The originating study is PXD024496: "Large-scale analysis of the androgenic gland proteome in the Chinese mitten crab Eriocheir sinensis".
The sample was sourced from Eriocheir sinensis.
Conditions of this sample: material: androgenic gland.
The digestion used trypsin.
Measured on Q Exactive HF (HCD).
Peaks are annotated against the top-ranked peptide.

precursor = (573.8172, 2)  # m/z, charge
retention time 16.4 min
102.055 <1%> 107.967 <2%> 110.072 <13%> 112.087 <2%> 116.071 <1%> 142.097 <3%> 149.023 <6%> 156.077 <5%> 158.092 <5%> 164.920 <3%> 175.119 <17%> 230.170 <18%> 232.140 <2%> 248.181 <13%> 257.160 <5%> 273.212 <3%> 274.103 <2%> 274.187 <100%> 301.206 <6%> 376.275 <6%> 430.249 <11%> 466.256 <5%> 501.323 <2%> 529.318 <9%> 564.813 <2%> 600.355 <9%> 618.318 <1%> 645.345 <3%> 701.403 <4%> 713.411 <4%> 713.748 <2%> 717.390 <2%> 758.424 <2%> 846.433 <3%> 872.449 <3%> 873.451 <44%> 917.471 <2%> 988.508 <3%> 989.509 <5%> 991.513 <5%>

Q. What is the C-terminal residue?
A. R, that is, arginine.

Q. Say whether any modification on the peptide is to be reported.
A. Yes. Modification entry: a TMT 6/10/11-plex tag on the N-terminus.

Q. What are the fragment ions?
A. 175.119 [y1 +R], 274.187 [y2 +V], 618.318 [y6], 717.390 [y7 +V], 846.433 [y8 +E], 301.206 [b1 +[TMT6plex]-A], 430.249 [b2 +E], 529.318 [b3 +V], 600.355 [b4 +A], 701.403 [b5 +T], 758.424 [b6 +G], 873.451 [b7 +D], 158.092 [y1-NH3], 257.160 [y2-NH3], 273.212 [a1], 501.323 [a3], 564.813 [precursor-H2O++], 274.103 [internal TGD], 102.055 [immonium E], 112.087 [immonium R-NH3], 230.170 [cleaved tag]

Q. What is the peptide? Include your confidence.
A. [TMT6plex]-AEVATGDVR, 99%

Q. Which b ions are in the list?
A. b1, b2, b3, b4, b5, b6 and b7.

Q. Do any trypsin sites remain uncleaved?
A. It has none.